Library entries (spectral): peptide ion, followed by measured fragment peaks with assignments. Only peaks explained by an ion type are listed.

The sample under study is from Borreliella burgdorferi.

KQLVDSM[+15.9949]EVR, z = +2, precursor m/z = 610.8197
86.096 | 3.74 Imm-L/I
101.071 | 6.66 Imm-Q
101.107 | 8.18 a1
158.092 | 1.91 y1-NH3
175.119 | 12.88 y1
214.155 | 6.74 internal QL-CO
239.150 | 24.87 b2-H2O
240.134 | 24.29 b2-NH3
242.150 | 4.87 internal QL
257.161 | 12.21 b2
274.188 | 22.46 y2
341.219 | 4.24 internal QLV
342.251 | 2.20 a3
352.234 | 5.95 b3-H2O
353.219 | 3.94 b3-NH3
370.245 | 9.63 b3
403.232 | 2.01 y3
441.319 | 3.71 a4
469.314 | 4.41 b4
486.268 | 2.78 y4-CH4SO
537.767 | 8.37 y9-H2O^2
550.265 | 2.18 y4
573.300 | 25.88 y5-CH4SO
578.821 | 26.37 precursor-CH4SO^2
584.339 | 3.45 b5
602.309 | 3.81 precursor-NH3^2
637.299 | 23.24 y5
688.327 | 30.81 y6-CH4SO
734.314 | 2.22 y6-H2O
752.325 | 28.25 y6
787.396 | 41.41 y7-CH4SO
851.394 | 34.96 y7
883.455 | 3.90 b8-CH4SO
900.480 | 100.00 y8-CH4SO
946.465 | 1.86 y8-H2O
947.460 | 4.11 b8
964.478 | 63.09 y8
1028.538 | 43.12 y9-CH4SO
1074.529 | 2.49 y9-H2O
1075.513 | 10.10 y9-NH3
1092.538 | 27.88 y9
Estimated confidence: almost certain